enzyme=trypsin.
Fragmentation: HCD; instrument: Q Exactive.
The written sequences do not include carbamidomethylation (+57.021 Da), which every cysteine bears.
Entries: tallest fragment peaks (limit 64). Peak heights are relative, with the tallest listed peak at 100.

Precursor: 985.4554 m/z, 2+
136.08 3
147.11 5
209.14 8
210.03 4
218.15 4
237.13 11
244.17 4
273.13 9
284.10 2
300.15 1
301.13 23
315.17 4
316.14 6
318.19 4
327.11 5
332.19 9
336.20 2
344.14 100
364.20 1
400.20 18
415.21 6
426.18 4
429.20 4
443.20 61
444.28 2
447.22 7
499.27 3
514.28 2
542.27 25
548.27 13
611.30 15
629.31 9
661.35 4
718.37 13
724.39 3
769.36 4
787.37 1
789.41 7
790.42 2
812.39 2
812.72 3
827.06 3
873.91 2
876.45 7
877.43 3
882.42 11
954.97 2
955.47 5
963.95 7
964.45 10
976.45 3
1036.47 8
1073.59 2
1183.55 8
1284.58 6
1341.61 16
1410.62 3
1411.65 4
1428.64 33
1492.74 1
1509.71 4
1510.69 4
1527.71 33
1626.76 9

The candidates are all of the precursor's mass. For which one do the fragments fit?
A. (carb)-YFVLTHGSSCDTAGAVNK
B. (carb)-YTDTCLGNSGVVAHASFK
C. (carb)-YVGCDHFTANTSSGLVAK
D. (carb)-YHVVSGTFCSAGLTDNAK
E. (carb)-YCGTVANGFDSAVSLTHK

D fits best. Matches among the b and y ions: 2 for A, 2 for B, 3 for C, 22 for D and 2 for E.

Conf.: 90%
Peak annotations: 147.11 is y1 | 218.15 is y2 | 332.19 is y3 | 447.22 is y4 | 548.27 is y5 | 661.35 is y6 | 718.37 is y7 | 789.41 is y8 | 876.45 is y9 | 1036.47 is y10 | 1183.55 is y11 | 1284.58 is y12 | 1341.61 is y13 | 1428.64 is y14 | 1527.71 is y15 | 1626.76 is y16 | 882.42 is y17++ | 344.14 is b2 | 443.20 is b3 | 542.27 is b4 | 629.31 is b5 | 787.37 is b7 | 315.17 is y3-NH3 | 1410.62 is y14-H2O | 1509.71 is y15-H2O | 1510.69 is y15-NH3 | 873.91 is y17-NH3++ | 611.30 is b5-H2O | 769.36 is b7-H2O | 316.14 is a2 | 415.21 is a3 | 514.28 is a4 | 976.45 is precursor-H2O++ | 209.14 is internal-HV-CO | 237.13 is internal-HV | 336.20 is internal-HVV | 136.08 is Imm-Y